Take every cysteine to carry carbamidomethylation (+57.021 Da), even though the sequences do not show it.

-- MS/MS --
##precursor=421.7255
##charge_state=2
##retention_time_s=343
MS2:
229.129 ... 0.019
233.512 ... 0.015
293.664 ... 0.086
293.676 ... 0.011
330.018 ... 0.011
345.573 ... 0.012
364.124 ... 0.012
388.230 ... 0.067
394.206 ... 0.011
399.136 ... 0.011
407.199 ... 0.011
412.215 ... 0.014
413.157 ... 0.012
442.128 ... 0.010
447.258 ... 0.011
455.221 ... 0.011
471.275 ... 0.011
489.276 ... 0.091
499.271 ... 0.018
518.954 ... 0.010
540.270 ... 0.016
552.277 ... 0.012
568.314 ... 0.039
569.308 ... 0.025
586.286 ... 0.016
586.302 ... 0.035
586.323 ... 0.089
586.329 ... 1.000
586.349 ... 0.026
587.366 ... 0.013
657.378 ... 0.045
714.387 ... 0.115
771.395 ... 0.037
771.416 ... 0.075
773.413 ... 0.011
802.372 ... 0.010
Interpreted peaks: y4 = 388.23 | y5 = 489.28 | y6 = 586.33 | y6++ = 293.66 | y7 = 657.38 | y8 = 714.39 | y9 = 771.42 | b6 = 455.22 | y5-H2O = 471.28 | y6-H2O = 568.31 | y6-NH3 = 569.31 | internal PTGGV = 412.22
Putative peptide: AGGAPTGGVR
Match probability: 99%
Theoretical neutral mass: 841.4406 Da
Precursor mass error: -4.9 ppm
Explained intensity: 78%
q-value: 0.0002
Species: Caulobacter vibrioides
Neutral mass: 841.436 Da
Order not shown by the fragments: G7-R10

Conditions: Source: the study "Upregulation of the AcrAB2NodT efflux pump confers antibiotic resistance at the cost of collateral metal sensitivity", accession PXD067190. The sample analysed here came from Caulobacter vibrioides. Conditions of this sample: material: whole cells (total protein fraction). Digestion was done with trypsin. Measurements were performed with timsTOF Pro as the instrument.